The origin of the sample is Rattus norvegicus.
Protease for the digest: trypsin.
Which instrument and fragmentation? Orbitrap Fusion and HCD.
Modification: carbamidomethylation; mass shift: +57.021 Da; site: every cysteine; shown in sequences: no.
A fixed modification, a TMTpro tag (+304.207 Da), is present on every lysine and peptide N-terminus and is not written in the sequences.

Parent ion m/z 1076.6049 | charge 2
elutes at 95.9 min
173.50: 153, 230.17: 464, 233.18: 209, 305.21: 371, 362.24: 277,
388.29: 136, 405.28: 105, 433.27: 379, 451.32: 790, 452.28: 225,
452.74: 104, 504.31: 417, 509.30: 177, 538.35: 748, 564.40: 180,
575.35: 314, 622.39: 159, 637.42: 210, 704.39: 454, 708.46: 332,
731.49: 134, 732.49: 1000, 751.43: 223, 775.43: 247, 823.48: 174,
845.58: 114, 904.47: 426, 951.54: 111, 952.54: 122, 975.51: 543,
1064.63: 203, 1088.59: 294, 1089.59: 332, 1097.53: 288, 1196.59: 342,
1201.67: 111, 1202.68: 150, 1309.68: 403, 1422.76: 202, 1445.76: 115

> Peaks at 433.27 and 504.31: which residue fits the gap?
Observed 71.04, residue mass 71.04, matched to alanine (A).

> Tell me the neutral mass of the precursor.
A neutral mass of 2151.195 Da follows from (m/z − 1.00728) × 2.

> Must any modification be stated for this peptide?
No modification to report.

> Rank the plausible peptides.
GAAAEAEAILQDAVSK [0.99]

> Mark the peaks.
ion	m/z
intact tag	305.21
b1	362.24
a2	405.28
b2	433.27
y1	451.32
b3	504.31
y2	538.35
b4	575.35
y3	637.42
b5	704.39
y4	708.46
b6	775.43
y5	823.48
b7	904.47
y6	951.54
y6 M+1	952.54
b8	975.51
y7	1064.63
b9	1088.59
b9 M+1	1089.59
b10	1201.67
b10 M+1	1202.68